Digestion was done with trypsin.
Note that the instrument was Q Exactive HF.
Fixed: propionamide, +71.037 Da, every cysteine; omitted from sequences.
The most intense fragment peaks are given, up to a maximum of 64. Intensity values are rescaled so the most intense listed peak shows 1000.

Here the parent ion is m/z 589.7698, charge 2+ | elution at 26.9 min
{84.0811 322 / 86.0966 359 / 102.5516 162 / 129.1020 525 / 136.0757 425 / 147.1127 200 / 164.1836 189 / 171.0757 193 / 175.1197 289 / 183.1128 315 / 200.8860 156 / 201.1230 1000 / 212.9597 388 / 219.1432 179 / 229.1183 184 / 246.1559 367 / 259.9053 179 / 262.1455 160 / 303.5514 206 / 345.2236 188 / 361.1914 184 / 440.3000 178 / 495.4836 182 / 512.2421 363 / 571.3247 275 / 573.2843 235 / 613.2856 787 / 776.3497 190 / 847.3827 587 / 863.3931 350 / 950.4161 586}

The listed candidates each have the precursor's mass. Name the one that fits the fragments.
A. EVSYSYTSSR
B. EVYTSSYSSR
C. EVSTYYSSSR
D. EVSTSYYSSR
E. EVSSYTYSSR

Select E (EVSSYTYSSR). The counts of b and y ions that match are 5 for A, 4 for B, 4 for C, 5 for D and 7 for E.

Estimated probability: 0.99
Annotated peaks:
m/z 136.0757: immonium Y
m/z 175.1197: y1
m/z 201.1230: a2
m/z 229.1183: b2
m/z 262.1455: y2
m/z 512.2421: y4
m/z 613.2856: y5
m/z 776.3497: y6
m/z 863.3931: y7
m/z 950.4161: y8